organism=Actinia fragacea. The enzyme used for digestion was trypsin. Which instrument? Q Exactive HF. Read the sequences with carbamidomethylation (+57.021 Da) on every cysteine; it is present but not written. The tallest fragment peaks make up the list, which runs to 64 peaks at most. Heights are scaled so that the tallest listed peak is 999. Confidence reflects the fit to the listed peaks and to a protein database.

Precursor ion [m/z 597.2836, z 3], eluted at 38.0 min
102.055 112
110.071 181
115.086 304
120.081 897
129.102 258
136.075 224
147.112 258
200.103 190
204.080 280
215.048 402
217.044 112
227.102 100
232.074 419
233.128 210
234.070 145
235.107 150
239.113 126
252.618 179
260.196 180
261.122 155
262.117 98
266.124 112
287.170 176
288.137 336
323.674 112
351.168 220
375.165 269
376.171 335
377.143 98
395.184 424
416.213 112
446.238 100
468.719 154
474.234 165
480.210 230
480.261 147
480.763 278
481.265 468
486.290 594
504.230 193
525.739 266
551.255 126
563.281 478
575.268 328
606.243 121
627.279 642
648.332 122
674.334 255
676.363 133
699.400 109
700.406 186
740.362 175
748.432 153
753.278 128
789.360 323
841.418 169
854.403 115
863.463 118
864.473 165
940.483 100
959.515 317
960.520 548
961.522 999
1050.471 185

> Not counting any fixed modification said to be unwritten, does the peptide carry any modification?
The answer is yes: oxidation on M14.

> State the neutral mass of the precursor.
Neutral mass: 1788.829 Da; formula: (m/z − 1.00728) × 3.

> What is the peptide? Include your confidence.
THHQAVDFNIFEGM(+15.99)K - 99%

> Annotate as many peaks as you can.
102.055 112 immonium E
110.071 181 immonium H
115.086 304 ?
120.081 897 immonium F
129.102 258 y1-H2O
136.075 224 ?
147.112 258 y1
200.103 190 ?
204.080 280 ?
215.048 402 ?
217.044 112 ?
227.102 100 ?
232.074 419 ?
233.128 210 ?
234.070 145 ?
235.107 150 ?
239.113 126 b2
252.618 179 b4++
260.196 180 ?
261.122 155 ?
262.117 98 ?
266.124 112 ?
287.170 176 y3-CH4SO
288.137 336 b5++
323.674 112 ?
351.168 220 y3
375.165 269 ?
376.171 335 b3
377.143 98 internal DFN
395.184 424 b7++
416.213 112 y4-CH4SO
446.238 100 ?
468.719 154 b8++
474.234 165 ?
480.210 230 y4
480.261 147 ?
480.763 278 ?
481.265 468 ?
486.290 594 ?
504.230 193 b4
525.739 266 b9++
551.255 126 ?
563.281 478 y5-CH4SO
575.268 328 b5
606.243 121 ?
627.279 642 y5
648.332 122 ?
674.334 255 b6
676.363 133 y6-CH4SO
699.400 109 ?
700.406 186 ?
740.362 175 y6
748.432 153 ?
753.278 128 ?
789.360 323 b7
841.418 169 ?
854.403 115 y7
863.463 118 ?
864.473 165 ?
940.483 100 ?
959.515 317 ?
960.520 548 ?
961.522 999 ?
1050.471 185 b9